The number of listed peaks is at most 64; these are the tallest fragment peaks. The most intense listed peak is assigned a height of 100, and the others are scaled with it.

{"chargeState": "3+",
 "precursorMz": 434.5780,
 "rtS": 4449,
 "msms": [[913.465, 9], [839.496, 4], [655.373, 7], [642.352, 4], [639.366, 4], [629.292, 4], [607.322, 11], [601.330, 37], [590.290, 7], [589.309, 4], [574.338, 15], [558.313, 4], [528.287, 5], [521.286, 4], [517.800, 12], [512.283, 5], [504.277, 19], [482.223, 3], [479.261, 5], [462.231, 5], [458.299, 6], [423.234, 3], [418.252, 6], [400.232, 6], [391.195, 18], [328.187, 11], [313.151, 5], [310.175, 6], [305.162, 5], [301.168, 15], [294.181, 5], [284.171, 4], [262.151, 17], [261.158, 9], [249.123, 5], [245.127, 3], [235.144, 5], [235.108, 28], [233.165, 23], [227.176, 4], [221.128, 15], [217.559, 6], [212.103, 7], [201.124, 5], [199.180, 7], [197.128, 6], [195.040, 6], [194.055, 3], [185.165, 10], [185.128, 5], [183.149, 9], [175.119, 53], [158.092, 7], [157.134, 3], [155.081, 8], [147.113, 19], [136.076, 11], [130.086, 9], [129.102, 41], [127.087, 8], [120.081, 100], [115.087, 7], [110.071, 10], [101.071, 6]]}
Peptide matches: {"FLKPNTPLESR": 0.99}
Modified residues: none; Chemical formula: C59H96N16O17; Monoisotopic mass: 1300.7139 Da; Precursor mass error: -1.4 ppm; Explained intensity: 48%; Cleavages seen: 7 of 10; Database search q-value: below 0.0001; Species: Homo sapiens
Ion assignments:
175.12 → y1+
262.15 → y2+
391.20 → y3+
504.28 → y4+
601.33 → y5+
301.17 → y5++
913.47 → y8+
305.16 → y8+++
521.29 → y9++
261.16 → b2+
158.09 → y1-NH3+
245.13 → y2-NH3+
235.14 → b4-NH3++
512.28 → b9-NH3++
233.17 → a2+
212.10 → int(PN)
313.15 → int(PNT)
120.08 → imm F

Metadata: Organism: Homo sapiens. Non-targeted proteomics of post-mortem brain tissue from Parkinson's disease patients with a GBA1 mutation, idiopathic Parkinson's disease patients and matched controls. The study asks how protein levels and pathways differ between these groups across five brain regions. The sample: material: brain tissue; clinical group: control. Digestion: trypsin. Spectra were recorded on Q Exactive HF using HCD fragmentation.